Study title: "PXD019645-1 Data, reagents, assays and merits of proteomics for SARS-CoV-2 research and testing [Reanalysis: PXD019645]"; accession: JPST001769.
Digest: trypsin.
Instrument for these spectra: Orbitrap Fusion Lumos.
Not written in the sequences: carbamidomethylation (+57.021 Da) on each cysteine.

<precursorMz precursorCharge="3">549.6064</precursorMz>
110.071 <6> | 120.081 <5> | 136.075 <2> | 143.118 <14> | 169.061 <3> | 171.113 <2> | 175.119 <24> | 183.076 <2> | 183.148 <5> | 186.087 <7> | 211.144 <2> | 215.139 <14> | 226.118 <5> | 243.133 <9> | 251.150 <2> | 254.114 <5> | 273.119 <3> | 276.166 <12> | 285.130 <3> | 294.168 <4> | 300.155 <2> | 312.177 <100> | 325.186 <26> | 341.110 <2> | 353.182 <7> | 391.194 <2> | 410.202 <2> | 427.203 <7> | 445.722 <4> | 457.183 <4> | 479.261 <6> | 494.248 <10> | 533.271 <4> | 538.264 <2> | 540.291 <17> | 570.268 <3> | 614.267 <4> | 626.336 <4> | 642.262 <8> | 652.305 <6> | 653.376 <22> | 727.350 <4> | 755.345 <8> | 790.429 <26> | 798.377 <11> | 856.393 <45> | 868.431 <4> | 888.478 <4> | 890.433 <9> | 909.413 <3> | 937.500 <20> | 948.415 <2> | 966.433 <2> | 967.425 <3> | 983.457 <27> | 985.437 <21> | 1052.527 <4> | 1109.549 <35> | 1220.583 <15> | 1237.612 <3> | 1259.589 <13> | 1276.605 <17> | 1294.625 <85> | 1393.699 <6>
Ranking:
1. [Gln->pyro-Glu]-QAAVGQGDFHLLDHR (confidence 99%)
Elemental formula: C72H107N23O22 | Monoisotopic mass: 1645.7961 Da | Matched intensity: 63% | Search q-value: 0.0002
Fragment ions:
  110.071 Imm-H
  120.081 Imm-F
  143.118 internal-AV-CO
  171.113 internal-AV
  175.119 y1
  183.076 b2
  186.087 internal-GQ
  226.118 a3
  251.150 internal-HL
  254.114 b3
  294.168 y2-H2O
  312.177 y2
  325.186 a4
  353.182 b4
  410.202 b5
  427.203 y3
  457.183 internal-GDFH
  479.261 internal-HLLD
  538.264 b6
  540.291 y4
  653.376 y5
  790.429 y6
  937.500 y7
  1052.527 y8
  1109.549 y9
  1237.612 y10
  1276.605 y11-H2O
  1294.625 y11
  1393.699 y12